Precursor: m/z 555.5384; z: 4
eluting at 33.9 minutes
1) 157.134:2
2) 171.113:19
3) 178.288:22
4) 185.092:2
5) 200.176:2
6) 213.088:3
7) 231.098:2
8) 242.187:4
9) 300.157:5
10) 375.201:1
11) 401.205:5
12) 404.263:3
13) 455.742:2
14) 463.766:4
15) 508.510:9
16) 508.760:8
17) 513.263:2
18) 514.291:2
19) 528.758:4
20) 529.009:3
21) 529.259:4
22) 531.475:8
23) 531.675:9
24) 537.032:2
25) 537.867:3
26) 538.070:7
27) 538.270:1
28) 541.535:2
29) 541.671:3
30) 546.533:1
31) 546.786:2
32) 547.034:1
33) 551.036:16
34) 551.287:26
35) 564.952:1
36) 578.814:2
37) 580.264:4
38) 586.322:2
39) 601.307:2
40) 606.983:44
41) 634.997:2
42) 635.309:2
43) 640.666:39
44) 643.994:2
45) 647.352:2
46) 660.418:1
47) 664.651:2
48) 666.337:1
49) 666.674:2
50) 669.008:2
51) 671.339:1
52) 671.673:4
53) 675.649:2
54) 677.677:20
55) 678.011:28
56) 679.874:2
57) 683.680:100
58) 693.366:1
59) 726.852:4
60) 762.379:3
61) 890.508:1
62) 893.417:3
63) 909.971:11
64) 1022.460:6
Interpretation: GLETPLRPPVHEMDNETRK [0.99]
Elemental formula: C94H155N29O31S | Monoisotopic mass: 2218.1165 Da | Error: +3.6 ppm | Backbone bonds with an ion: 10 of 18 | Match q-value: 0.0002
Ion assignments: b2 171.113; ET-H2O internal 213.088; ET internal 231.098; b3 300.157; b4 401.205; y3 404.263; parent-H2O 4+ 551.036; parent-NH3 4+ 551.287; y9 2+ 580.264; y15 3+ 606.983; y16 3+ 640.666; y5 647.352; PLRPPV internal 660.418; y17 3+ 683.680; y12 2+ 726.852; y6 762.379; y7 893.417; y15 2+ 909.971; y8 1022.460

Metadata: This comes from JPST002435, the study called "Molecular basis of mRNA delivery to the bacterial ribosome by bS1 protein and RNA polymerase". The sample comes from Escherichia coli. Experimental condition: fraction: peptide SEC fraction 9. Digestion protease: trypsin. Spectra were acquired by HCD fragmentation; the instrument was Orbitrap Fusion Lumos.